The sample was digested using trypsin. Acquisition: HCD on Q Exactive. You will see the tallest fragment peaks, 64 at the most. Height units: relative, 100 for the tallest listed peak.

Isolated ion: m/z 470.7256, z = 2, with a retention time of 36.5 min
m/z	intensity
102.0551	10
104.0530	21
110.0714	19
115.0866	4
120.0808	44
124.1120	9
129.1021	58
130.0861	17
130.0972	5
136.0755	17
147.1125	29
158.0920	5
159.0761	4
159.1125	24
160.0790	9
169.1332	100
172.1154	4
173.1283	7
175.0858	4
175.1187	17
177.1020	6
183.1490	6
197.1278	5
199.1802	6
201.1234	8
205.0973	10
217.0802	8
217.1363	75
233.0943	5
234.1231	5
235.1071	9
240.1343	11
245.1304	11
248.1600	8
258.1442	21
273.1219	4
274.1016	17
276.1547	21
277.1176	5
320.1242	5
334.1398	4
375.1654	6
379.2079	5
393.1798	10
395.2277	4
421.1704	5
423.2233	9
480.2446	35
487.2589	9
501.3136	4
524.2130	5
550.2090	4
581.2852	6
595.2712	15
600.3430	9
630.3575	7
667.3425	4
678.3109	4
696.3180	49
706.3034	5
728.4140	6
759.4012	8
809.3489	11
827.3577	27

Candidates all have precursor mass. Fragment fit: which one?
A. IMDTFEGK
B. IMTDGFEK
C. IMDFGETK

Best fit: B

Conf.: almost certain
Assignments:
mz,ion
102.06,immonium E
104.05,immonium M
120.08,immonium F
129.10,y1-H2O
130.09,y1-NH3
147.11,y1
177.10,internal GF-CO
205.10,internal GF
217.08,internal TD
217.14,a2
233.09,internal MT
245.13,b2
258.14,y2-H2O
274.10,internal TDG
276.15,y2
277.12,internal FE
320.12,internal DGF
334.14,internal GFE
421.17,internal TDGF
423.22,y3
480.24,y4
595.27,y5
678.31,y6-H2O
696.32,y6
809.35,y7-H2O
827.36,y7